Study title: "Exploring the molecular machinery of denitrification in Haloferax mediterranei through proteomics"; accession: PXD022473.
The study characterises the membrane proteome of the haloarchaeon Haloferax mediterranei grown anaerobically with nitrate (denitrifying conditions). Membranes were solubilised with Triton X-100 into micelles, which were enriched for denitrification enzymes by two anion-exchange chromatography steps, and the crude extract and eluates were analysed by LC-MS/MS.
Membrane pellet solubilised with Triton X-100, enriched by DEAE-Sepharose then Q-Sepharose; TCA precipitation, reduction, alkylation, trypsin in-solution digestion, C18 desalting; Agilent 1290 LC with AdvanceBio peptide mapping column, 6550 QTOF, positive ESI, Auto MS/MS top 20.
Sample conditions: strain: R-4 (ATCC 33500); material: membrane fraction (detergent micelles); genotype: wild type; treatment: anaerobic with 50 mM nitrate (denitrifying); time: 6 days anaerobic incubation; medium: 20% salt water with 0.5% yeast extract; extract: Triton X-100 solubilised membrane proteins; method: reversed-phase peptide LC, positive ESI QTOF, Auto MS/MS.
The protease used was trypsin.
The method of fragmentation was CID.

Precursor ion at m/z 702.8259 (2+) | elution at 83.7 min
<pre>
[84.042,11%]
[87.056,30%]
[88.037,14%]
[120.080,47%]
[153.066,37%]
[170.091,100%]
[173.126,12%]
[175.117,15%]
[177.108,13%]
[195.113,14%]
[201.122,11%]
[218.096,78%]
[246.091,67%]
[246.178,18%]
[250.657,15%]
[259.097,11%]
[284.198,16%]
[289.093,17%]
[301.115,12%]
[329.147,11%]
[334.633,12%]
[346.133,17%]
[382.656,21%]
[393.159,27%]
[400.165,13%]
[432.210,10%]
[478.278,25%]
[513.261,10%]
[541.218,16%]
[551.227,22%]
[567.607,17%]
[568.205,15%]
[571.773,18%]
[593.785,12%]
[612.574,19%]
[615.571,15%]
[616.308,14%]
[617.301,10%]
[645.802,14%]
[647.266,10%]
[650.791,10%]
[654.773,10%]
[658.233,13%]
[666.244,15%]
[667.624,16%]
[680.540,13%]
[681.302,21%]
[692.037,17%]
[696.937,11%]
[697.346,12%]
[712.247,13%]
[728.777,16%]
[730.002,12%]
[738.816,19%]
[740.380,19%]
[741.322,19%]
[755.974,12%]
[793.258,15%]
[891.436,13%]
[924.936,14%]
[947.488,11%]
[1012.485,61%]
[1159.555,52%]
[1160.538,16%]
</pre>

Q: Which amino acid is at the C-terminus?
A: R = arginine.

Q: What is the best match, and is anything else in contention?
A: NMFGNTFDGVFR, confident

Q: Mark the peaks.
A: 175.12 y1; 478.28 y4; 740.38 y6; 1012.49 y9; 1159.56 y10; 645.80 y11++; 246.09 b2; 393.16 b3; 571.77 y10-NH3++; 647.27 b6-H2O; 87.06 a1; 218.10 a2; 120.08 F immonium

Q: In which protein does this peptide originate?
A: thioredoxin-dependent peroxiredoxin (bcp, I3R830), residues 108 to 119.

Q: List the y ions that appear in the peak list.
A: y1, y4, y6, y9, y10 and y11.